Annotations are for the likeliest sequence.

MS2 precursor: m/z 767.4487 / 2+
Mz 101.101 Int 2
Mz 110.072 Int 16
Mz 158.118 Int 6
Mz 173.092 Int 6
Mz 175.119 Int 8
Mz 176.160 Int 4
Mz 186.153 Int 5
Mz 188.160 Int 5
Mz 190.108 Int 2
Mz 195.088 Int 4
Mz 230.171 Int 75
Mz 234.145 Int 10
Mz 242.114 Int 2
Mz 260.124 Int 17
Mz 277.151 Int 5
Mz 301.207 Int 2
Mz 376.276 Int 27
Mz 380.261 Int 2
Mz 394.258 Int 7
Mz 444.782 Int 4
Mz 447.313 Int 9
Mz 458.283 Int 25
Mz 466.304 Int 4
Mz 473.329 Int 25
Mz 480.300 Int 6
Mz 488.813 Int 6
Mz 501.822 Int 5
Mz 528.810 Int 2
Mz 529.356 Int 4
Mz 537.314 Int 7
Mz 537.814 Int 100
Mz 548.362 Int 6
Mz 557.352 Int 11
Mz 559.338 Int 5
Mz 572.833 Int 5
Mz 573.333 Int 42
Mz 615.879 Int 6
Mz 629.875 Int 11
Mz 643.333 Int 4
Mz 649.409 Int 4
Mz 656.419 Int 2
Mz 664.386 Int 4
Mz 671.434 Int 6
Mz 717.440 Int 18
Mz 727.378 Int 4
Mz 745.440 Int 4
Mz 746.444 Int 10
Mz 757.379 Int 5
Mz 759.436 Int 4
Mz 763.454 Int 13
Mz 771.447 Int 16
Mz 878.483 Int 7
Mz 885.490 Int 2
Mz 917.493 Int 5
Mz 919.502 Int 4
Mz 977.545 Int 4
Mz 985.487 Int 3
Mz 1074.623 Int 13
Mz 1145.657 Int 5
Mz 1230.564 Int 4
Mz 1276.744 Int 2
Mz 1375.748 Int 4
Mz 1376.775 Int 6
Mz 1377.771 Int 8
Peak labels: 230.17: tag ion; 376.28: y1; 458.28: b1; 771.45: b4; 763.45: y5; 557.35: b2; 447.31: y2; 878.48: y6; 548.36: y3; 745.44: y5-H2O; 529.36: a2; 977.55: y7; 649.41: y4; 885.49: b5; 656.42: b3
Best candidate: [TMT6plex]-K[Succinyl]VVDNTTAK[TMT6plex]
Match confidence: 0.90
Elemental formula: C61[13C]8H118N14[15N]2O22 | Share of listed intensity explained: 32% | Bond coverage: 8 of 8 | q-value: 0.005 | From protein: Ras-related protein Rab-1B (Rab1b, Q9D1G1) | Residues: 129-137 | Precursor neutral mass: 1532.883 Da | Stretches of unproven order: none

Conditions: This one is from Mus musculus. Recorded for this sample: strain: C57BL/6 background; material: tibialis anterior muscle; health: mixed: healthy and Duchenne muscular dystrophy models; multiplexed genotypes: wild type, mdx, mdx52 (3 mice each); fraction: IEF fraction 36. The protein sample was treated with trypsin for digestion. The instrument was Q Exactive, and the fragmentation method was HCD.